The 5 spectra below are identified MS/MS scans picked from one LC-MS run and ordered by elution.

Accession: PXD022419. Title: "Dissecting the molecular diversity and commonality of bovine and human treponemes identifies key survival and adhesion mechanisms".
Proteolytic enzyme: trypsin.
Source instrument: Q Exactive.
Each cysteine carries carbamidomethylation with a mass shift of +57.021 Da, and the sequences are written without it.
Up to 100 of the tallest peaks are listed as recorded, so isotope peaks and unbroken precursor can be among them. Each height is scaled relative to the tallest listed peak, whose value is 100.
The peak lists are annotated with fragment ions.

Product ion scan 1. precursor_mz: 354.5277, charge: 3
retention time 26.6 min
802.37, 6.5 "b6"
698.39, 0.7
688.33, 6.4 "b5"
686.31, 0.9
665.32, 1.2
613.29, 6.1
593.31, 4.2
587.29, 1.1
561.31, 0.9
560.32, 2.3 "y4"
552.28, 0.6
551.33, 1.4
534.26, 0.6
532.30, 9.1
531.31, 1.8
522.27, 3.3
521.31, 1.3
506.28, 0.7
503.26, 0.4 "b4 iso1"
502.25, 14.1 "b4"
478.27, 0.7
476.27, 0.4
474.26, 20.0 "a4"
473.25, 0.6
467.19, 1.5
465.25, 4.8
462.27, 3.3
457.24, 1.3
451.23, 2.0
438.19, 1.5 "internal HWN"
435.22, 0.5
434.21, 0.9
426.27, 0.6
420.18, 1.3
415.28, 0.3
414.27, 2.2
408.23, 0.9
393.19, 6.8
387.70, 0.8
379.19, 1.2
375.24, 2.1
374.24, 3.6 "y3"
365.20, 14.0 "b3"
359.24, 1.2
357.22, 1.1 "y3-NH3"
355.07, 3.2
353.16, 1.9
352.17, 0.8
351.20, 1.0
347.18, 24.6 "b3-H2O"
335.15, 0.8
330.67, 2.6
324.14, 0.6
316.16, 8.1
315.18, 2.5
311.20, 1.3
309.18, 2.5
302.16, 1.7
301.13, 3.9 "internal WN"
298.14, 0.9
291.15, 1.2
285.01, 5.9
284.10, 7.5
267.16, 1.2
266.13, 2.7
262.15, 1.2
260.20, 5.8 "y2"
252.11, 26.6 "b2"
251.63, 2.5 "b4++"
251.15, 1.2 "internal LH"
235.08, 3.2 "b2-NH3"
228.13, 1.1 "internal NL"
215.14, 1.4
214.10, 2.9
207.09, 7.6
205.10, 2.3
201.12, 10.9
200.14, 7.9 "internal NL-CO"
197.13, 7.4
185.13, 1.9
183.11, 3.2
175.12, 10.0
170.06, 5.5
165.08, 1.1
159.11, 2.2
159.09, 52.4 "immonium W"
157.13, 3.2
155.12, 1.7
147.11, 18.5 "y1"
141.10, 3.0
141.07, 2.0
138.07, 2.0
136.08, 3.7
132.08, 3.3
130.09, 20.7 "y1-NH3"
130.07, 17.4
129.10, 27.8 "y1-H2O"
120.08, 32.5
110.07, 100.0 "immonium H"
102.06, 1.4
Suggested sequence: HNLHWNLK
Assignment confidence: almost certain, 99%
Share of listed intensity explained: 60%
Neutral mass: 1060.561 Da

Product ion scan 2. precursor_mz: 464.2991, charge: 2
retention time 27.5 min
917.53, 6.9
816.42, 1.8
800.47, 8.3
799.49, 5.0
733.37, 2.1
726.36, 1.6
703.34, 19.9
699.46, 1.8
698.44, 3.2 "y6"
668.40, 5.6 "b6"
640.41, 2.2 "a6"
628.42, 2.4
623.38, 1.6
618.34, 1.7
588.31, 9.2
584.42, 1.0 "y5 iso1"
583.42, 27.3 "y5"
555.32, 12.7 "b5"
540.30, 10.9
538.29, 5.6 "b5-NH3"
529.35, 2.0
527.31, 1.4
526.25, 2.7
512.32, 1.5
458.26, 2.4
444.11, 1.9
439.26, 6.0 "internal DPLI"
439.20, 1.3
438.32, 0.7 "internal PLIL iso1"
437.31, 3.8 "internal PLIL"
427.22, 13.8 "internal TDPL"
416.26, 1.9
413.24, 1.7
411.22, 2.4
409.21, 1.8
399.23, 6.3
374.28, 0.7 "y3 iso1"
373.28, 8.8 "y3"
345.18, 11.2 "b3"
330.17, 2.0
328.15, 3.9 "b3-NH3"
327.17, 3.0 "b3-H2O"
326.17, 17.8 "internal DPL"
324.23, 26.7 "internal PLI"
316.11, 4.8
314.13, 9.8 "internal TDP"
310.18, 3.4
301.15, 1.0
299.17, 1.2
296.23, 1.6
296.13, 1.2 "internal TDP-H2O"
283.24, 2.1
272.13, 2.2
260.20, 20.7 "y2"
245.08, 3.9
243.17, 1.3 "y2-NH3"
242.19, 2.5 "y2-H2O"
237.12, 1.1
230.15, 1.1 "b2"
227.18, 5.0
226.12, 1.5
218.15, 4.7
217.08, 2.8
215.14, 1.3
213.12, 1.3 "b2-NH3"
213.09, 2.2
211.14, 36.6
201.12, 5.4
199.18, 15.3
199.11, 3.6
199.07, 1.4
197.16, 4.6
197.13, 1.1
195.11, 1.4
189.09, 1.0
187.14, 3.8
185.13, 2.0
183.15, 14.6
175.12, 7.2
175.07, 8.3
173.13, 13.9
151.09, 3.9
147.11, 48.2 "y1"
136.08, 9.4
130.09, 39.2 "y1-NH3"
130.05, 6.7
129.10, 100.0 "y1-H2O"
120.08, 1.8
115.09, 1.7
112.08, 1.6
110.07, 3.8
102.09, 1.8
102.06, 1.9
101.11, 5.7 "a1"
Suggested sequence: KTDPLILK
Assignment confidence: almost certain, 99%
Share of listed intensity explained: 57%
Neutral mass: 926.584 Da

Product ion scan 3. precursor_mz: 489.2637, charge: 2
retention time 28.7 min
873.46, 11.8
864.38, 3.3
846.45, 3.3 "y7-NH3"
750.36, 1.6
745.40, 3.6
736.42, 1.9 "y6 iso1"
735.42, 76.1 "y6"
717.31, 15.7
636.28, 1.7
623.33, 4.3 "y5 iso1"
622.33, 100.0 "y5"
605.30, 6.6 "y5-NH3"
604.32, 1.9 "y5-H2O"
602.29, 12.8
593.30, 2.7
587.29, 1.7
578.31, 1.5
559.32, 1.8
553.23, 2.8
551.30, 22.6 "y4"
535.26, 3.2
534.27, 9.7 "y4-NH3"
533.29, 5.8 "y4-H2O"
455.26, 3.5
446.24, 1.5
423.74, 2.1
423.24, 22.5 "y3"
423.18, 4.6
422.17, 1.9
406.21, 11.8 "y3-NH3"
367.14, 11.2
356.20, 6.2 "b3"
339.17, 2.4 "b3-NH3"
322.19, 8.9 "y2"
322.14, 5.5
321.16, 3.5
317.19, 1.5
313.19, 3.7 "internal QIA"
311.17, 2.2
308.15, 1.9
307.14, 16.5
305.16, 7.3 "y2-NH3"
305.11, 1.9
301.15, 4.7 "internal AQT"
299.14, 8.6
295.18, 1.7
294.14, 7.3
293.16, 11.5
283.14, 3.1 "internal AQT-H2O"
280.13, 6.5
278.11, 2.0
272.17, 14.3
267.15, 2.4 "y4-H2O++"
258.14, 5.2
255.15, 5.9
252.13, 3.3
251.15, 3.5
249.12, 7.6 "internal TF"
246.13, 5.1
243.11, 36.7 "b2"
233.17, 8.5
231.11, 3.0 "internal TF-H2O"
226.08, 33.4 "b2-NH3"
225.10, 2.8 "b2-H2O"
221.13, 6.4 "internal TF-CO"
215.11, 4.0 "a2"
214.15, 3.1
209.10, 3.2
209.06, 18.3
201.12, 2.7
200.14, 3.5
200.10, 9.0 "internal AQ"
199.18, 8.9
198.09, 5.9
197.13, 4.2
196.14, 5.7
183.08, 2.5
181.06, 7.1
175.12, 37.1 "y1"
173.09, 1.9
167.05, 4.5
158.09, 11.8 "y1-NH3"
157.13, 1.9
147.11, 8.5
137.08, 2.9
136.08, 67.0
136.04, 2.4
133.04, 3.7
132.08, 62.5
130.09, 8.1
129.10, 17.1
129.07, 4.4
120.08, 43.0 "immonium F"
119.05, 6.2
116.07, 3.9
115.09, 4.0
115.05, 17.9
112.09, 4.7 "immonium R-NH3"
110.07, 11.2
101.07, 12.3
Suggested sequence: NQIAQTFR
Assignment confidence: almost certain, 99%
Share of listed intensity explained: 50%
Neutral mass: 976.513 Da

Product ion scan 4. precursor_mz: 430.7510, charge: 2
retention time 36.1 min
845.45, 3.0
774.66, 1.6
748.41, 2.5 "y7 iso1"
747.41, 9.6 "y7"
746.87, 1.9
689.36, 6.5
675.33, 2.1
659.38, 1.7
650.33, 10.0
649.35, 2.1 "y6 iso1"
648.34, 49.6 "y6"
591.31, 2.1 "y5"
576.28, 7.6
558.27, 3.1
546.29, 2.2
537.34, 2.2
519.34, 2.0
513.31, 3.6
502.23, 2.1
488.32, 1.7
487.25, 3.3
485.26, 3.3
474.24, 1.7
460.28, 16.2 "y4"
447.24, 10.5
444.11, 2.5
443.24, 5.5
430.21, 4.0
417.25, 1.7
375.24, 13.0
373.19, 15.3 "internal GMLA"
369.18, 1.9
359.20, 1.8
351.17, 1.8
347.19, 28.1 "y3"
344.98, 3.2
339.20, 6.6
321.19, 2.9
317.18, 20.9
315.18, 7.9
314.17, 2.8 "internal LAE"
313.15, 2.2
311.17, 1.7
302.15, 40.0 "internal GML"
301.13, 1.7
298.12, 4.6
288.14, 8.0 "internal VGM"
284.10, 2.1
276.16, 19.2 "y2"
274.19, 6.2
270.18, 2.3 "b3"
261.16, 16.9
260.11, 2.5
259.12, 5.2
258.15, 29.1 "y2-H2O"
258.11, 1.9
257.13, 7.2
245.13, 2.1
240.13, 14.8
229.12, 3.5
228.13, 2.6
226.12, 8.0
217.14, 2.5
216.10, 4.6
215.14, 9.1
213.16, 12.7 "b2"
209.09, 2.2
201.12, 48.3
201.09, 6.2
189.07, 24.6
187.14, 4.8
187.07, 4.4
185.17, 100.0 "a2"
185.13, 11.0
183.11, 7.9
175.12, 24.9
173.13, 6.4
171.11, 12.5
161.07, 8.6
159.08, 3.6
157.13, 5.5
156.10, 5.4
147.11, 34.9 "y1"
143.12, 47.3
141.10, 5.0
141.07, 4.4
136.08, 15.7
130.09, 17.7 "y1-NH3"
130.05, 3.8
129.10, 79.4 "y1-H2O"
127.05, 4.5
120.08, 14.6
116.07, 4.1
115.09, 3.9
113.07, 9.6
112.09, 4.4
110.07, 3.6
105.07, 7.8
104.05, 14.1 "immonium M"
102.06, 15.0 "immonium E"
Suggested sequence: LVGMLAEK
Assignment confidence: almost certain, 99%
Share of listed intensity explained: 48%
Neutral mass: 859.487 Da

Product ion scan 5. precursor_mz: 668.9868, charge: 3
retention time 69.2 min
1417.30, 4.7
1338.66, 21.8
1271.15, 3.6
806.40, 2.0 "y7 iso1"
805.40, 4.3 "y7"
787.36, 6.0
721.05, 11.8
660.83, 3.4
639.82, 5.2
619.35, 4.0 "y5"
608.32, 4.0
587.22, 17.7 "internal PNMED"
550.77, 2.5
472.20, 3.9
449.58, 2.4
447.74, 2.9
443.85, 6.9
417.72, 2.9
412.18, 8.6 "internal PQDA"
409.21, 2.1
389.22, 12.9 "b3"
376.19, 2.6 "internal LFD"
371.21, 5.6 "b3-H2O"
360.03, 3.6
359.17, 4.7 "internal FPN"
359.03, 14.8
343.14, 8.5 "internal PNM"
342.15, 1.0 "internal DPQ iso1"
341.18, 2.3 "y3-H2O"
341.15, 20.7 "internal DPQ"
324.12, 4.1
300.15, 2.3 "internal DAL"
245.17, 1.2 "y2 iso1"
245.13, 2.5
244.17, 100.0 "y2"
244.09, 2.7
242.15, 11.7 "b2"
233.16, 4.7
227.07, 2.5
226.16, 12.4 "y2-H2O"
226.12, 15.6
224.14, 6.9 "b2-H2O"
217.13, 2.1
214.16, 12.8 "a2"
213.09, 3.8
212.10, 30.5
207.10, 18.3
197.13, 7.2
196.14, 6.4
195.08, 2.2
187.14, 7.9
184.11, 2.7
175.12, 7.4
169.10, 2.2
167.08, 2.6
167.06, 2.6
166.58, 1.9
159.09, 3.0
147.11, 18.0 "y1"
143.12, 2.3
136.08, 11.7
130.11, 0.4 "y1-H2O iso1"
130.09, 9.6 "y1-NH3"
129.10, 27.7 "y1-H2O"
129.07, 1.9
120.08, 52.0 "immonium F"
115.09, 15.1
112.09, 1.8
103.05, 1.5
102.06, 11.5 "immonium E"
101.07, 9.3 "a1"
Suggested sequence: QLFPNMEDPQDALFDPK
Assignment confidence: highly likely, 90%
Share of listed intensity explained: 58%
Neutral mass: 2003.939 Da